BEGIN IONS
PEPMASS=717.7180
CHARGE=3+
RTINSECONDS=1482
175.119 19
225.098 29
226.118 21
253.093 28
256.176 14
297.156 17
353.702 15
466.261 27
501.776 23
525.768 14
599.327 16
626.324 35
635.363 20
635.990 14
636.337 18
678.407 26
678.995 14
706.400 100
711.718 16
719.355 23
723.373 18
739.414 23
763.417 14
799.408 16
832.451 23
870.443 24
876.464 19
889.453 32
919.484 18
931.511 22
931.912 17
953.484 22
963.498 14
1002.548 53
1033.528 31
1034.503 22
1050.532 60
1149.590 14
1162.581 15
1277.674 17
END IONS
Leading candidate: RVPGPAGAPAGAVSSHLHDQVK [99%]
PTMs: none | Intensity explained: 72% | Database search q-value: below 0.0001 | From protein: nitric oxide dioxygenase (hmpA, Q0RFT4) | Location: 254-275
Peak annotations: 225.098 [SH internal] | 226.118 [GPA internal] | 253.093 [HD internal] | 256.176 [b2] | 297.156 [PAGA internal] | 353.702 [b8++] | 466.261 [b11++] | 501.776 [b12++] | 525.768 [y9++] | 626.324 [y5] | 635.363 [b7] | 678.407 [a8] | 706.400 [b8] | 711.718 [precursor-H2O+++] | 723.373 [y14++] | 739.414 [y6] | 763.417 [b17++] | 876.464 [y7] | 889.453 [b19++] | 931.511 [b11] | 953.484 [b20++] | 963.498 [y8] | 1002.548 [b12] | 1050.532 [y9] | 1149.590 [y10] | 1277.674 [y12]

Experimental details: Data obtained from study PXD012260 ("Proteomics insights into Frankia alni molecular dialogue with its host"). Taxon: Frankia alni ACN14a. Recorded for this sample: strain: ACN14a. Digested with trypsin. The peptides were measured on Q Exactive.